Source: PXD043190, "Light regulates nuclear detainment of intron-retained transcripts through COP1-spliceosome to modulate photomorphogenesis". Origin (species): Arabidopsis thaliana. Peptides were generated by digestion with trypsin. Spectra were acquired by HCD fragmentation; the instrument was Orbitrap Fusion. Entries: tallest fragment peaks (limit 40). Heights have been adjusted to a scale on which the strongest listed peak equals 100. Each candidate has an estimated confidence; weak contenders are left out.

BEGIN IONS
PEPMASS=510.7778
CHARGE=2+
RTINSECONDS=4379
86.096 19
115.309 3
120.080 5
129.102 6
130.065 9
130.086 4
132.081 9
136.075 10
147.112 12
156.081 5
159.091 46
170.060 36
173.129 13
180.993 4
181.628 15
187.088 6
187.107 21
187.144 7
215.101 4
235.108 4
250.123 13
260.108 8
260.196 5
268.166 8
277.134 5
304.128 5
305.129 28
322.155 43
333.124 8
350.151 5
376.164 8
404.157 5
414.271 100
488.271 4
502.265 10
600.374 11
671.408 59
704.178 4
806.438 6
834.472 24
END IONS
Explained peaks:
147.11: y1
260.20: y2
414.27: y4
600.37: y6
671.41: y7
834.47: y8
350.15: b2
129.10: y1-H2O
130.09: y1-NH3
322.16: a2
502.27: prec-NH3 2+
187.11: SV internal
235.11: YA internal
268.17: PGL internal
86.10: imm L/I
136.08: imm Y
159.09: imm W
Matches:
1. WYASVPGLK, almost certain
PTMs: none; Precursor error: -2.9 ppm; Backbone bonds with an ion: 6 of 8; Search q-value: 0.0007; Neutral mass: 1019.541 Da